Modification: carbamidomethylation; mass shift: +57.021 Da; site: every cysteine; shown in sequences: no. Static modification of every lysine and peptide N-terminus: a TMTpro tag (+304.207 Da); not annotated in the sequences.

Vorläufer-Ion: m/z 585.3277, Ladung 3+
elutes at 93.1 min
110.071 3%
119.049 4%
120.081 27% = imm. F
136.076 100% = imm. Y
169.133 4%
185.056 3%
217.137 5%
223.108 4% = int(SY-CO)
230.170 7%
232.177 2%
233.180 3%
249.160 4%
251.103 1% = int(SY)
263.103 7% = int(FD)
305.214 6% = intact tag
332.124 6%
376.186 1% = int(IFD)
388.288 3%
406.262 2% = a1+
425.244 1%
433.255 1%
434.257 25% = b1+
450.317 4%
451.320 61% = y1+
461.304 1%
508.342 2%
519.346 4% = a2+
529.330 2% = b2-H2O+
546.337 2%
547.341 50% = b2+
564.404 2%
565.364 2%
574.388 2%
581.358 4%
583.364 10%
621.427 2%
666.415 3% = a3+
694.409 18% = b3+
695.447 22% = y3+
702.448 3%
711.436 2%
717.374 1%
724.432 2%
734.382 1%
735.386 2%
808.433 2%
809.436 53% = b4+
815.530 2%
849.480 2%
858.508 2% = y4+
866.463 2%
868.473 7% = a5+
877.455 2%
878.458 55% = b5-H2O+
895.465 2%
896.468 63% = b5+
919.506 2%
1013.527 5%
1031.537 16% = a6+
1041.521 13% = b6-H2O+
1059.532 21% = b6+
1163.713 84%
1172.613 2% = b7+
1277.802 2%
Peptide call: EIFDSYIMK - confident
Modified residues: only the fixed ones | Chemical formula: C69[13C]14H130N12[15N]4O22S | Intensity explained: 75% | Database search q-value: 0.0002 | From protein: Beta-adrenergic receptor kinase 1 (Grk2, P26817) | Residues the ladder does not order: none

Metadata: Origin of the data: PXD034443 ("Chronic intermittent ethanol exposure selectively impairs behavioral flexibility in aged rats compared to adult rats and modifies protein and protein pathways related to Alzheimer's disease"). Material from Rattus norvegicus was analysed. Conditions of this sample: material: hippocampus; time: young adult (8 weeks old at start); tmt mix: ethanol gavage and water gavage rats; fraction: 6. Digestion: trypsin. For these measurements the instrument was Q Exactive HF.